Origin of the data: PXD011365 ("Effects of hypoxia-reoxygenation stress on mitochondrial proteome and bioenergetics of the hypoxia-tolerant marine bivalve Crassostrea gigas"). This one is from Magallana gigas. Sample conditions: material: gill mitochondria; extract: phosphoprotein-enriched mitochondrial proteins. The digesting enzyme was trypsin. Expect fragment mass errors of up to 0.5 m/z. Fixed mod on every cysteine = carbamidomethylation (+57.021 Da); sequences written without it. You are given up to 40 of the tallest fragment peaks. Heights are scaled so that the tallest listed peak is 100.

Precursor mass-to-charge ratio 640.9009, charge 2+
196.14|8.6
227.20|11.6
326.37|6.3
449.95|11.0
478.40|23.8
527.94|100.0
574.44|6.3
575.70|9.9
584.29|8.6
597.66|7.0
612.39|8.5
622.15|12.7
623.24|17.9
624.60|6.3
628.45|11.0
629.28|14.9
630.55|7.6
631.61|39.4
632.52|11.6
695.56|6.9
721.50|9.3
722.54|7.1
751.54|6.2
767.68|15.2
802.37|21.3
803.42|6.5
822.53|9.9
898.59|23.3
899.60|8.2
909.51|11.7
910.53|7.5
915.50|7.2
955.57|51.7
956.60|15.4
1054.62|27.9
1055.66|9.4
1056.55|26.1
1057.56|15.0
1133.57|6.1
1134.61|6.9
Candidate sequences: {"ILVGPNLNSIIK": "secure, 99%"}
Modified residues: none
Mass error: +0.7 ppm
Intensity explained: 56%
Bond coverage: 6 of 11
Order not fixed by the main ion series: P5-L7, N8-I11
Labelled peaks: 574.44 [y5] | 898.59 [y8] | 449.95 [y8++] | 955.57 [y9] | 478.40 [y9++] | 1054.62 [y10] | 527.94 [y10++] | 584.29 [y11++] | 227.20 [b2] | 326.37 [b3] | 1134.61 [b11] | 631.61 [precursor-H2O++] | 899.60 [y8 isotope] | 956.60 [y9 isotope] | 1055.66 [y10 isotope]